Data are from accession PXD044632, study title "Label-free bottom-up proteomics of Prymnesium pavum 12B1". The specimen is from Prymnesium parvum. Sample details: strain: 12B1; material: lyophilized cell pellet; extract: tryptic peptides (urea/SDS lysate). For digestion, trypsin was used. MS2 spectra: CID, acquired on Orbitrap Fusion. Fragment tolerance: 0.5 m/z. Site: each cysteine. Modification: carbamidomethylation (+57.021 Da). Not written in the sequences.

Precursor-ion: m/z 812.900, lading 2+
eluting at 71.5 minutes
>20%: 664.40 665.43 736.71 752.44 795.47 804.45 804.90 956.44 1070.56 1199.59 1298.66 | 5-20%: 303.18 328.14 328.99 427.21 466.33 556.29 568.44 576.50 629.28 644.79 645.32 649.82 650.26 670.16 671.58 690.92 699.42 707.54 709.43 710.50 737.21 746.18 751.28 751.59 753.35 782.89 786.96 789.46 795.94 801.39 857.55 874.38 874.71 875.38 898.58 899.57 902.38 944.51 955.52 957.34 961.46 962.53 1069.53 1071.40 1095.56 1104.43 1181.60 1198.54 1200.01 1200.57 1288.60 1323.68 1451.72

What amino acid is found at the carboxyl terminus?
Arginine [R].

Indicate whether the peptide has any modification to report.
Nope.

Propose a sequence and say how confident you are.
EVVVENGFSPTYGAR
Conf.: high

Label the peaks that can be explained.
  303.18 y3
  466.33 y4
  664.40 y6
  751.28 y7
  898.58 y8
  955.52 y9
  1069.53 y10
  1198.54 y11
  328.14 b3
  427.21 b4
  556.29 b5
  874.38 b8
  961.46 b9
  1181.60 y11-NH3
  709.43 b7-H2O
  944.51 b9-NH3